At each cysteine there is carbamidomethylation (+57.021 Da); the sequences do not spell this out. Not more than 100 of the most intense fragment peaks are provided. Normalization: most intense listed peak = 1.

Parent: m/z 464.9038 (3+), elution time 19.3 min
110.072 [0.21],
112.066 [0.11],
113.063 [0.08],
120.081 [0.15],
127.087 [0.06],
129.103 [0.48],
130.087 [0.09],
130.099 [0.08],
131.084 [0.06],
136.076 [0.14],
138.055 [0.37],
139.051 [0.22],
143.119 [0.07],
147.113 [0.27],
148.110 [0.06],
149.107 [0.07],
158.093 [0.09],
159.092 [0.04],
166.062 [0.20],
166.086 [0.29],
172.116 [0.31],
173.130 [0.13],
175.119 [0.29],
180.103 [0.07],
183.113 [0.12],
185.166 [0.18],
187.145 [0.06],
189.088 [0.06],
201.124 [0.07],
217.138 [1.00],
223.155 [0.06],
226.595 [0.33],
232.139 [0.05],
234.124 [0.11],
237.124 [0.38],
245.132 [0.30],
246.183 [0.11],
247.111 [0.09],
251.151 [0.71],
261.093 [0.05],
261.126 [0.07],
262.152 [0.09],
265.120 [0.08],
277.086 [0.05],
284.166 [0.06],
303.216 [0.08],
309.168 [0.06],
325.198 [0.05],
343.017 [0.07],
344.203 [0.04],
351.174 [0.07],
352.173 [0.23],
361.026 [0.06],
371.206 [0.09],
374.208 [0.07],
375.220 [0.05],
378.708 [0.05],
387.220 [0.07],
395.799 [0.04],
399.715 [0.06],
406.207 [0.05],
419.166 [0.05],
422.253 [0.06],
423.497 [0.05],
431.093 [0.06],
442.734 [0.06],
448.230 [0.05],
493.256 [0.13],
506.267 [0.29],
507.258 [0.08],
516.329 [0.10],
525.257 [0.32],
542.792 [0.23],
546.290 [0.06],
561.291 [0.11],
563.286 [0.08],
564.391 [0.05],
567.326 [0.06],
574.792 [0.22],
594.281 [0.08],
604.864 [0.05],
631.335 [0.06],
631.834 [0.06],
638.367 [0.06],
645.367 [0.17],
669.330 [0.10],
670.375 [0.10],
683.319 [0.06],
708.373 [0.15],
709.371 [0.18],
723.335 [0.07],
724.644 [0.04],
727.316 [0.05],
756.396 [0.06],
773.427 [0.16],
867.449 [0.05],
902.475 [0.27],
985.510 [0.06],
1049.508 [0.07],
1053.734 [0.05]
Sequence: MLVM[+15.9949]EQENVKR [99%]
Mods: oxidation on M4 | Theoretical neutral mass: 1391.6901 Da | Error: -0.4 ppm | Explained intensity: 30% | Measured neutral mass: 1391.690 Da | Specificity: one end was not made by the enzyme | Order not shown by the fragments: N8-V9
Ion assignments:
| m/z | ion |
|---|---|
| 175.12 | y1 |
| 303.22 | y2 |
| 516.33 | y4 |
| 645.37 | y5 |
| 773.43 | y6 |
| 387.22 | y6^2 |
| 902.48 | y7 |
| 1049.51 | y8 |
| 525.26 | y8^2 |
| 574.79 | y9^2 |
| 631.34 | y10^2 |
| 245.13 | b2 |
| 344.20 | b3 |
| 158.09 | y1-NH3 |
| 756.40 | y6-NH3 |
| 378.71 | y6-NH3^2 |
| 442.73 | y7-H2O^2 |
| 985.51 | y8-CH4SO |
| 493.26 | y8-CH4SO^2 |
| 542.79 | y9-CH4SO^2 |
| 217.14 | a2 |
| 631.83 | y10^2+i |

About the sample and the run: The sample was taken from Arabidopsis thaliana. The proteins underwent trypsin digestion. Precursors were fragmented using HCD; instrument: Orbitrap Exploris 240.